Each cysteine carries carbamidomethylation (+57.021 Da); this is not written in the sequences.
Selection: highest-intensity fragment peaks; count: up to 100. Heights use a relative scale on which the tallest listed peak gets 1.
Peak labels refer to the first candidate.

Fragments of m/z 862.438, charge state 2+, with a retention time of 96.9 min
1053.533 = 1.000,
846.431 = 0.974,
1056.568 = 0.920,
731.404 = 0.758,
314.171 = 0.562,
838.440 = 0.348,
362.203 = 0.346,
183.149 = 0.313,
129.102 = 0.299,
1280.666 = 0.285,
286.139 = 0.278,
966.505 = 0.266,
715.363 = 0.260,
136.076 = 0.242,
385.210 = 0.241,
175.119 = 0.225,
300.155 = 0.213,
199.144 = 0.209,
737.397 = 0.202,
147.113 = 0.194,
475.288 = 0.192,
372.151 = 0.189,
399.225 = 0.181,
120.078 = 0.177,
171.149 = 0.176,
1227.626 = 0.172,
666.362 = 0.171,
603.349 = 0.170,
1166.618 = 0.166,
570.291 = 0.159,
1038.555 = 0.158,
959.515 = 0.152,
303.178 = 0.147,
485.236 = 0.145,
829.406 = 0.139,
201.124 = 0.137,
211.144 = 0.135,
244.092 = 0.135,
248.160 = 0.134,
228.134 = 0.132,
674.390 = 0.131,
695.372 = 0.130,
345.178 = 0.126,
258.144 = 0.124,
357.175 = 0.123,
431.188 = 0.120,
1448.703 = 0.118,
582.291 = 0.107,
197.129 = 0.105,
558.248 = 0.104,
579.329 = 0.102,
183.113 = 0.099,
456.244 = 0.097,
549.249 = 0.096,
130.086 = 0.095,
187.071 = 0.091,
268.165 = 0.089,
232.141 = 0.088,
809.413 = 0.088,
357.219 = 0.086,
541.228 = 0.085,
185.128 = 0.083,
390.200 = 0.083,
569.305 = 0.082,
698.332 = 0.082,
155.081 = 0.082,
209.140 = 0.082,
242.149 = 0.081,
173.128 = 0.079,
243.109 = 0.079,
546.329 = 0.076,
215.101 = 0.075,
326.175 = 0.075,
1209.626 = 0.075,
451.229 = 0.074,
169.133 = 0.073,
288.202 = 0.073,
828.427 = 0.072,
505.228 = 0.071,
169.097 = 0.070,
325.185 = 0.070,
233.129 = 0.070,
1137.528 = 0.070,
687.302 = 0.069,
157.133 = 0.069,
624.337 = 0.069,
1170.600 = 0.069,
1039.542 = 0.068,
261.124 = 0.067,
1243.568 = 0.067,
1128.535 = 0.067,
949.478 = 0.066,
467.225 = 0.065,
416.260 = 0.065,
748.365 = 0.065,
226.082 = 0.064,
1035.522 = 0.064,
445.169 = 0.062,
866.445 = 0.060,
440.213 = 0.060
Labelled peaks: {"y1 +R": 175.12, "y2 +G": 232.14, "y3 +A": 303.18, "y4 +I": 416.26, "y5 +Y": 579.33, "y6 +S": 666.36, "y7 +A": 737.40, "y8 +T": 838.44, "y9 +Q": 966.51, "y10 +S": 1053.53, "y11 +L": 1166.62, "y12 +N": 1280.67, "b2 +IS": 201.12, "b5 +DQN": 558.25, "y9-NH3": 949.48, "y10-H2O": 1035.52, "b2-H2O": 183.11, "b5-NH3": 541.23, "b11-NH3": 1128.54, "a2": 173.13, "internal IAG": 242.15, "internal SDQN": 445.17, "imm Y": 136.08}
Putative peptide: ISDQNLSQTASYIAGR - high
Chemical formula: C72H118N22O27
Explained intensity: 25%
Protein: Putative abc1 family (G4V8H4)
Protein's organism: Schistosoma mansoni
Residues whose order the peaks leave open: I1-S2, D3-Q4
Probable co-eluting peptide: VVDALGNPIDGAGAINTK (2+, m/z 862.96): y1 147.11, b2 199.14, y2 248.16, b3 314.17, y3 362.20, b4 385.21, y4 475.29, y5 546.33, y6 603.35, y8 731.40, y9 846.43, y10 959.52, y11 1056.57

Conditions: organism=Schistosoma mansoni. Conditions of this sample: material: male head; time: adult, 45 days after mouse infection; sex: male. Proteins were digested with trypsin.